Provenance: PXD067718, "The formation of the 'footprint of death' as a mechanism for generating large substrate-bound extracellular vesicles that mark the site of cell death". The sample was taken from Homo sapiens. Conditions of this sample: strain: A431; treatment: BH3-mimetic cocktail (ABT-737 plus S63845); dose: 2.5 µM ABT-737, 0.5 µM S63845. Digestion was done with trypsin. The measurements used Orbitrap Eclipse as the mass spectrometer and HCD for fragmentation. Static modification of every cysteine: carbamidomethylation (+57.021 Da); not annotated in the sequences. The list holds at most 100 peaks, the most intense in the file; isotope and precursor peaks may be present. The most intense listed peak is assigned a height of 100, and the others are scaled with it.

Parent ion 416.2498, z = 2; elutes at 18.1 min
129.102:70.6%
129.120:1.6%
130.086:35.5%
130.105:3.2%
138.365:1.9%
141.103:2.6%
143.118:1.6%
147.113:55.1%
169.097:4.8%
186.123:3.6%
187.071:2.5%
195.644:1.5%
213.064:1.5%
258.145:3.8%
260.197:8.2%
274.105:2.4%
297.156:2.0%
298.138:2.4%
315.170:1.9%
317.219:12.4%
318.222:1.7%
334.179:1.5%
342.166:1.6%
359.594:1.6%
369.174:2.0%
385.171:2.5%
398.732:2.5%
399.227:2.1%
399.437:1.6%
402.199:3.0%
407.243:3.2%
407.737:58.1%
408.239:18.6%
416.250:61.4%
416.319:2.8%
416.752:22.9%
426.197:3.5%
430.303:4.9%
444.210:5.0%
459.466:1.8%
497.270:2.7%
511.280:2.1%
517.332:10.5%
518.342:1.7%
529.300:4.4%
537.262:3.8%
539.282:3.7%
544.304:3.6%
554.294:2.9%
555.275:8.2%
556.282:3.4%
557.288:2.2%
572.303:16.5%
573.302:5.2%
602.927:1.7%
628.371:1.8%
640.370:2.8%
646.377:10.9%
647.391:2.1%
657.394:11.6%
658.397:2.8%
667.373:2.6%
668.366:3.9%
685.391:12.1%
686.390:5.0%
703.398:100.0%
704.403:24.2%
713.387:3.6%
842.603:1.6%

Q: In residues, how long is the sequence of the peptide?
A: 8 residues.

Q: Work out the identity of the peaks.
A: y1-H2O (129.102), y1-NH3 (130.086), y1-H2O 13C (130.105), y1 (147.113), b2-NH3 (169.097), b2 (186.123), internal-GE (187.071), b5^2 (258.145), y2 (260.197), internal-GES (274.105), b3-H2O (297.156), b3-NH3 (298.138), b3 (315.170), y3 (317.219), y3 13C (318.222), b4-NH3 (385.171), b4 (402.199), prec-H2O^2 (407.243), prec-NH3^2 (407.737), prec-NH3^2 13C (408.239), prec^2 (416.250), prec^2 13C (416.752), y4 (430.303), b5-H2O (497.270), y5 (517.332), b6-H2O (554.294), b6-NH3 (555.275), b6-NH3 13C (556.282), b6-NH3 13C2 (557.288), b6 (572.303), b6 13C (573.302), y6-H2O (628.371), y6 (646.377), a7 (657.394), a7 13C (658.397), b7-H2O (667.373), b7-NH3 (668.366), b7 (685.391), b7 13C (686.390), y7 (703.398), y7 13C (704.403)

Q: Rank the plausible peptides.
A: KGESLGIK
Estimated probability: 0.99

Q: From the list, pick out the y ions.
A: y1, y2, y3, y4, y5, y6 and y7.

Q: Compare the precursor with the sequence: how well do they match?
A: The deviation from the calculated m/z of 416.2504 is -1.3 ppm.

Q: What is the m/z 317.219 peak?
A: m/z 317.219 is labelled y3, which refers to the last 3 residues (GIK), charge 1+.

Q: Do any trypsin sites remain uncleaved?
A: n = 1; after K1.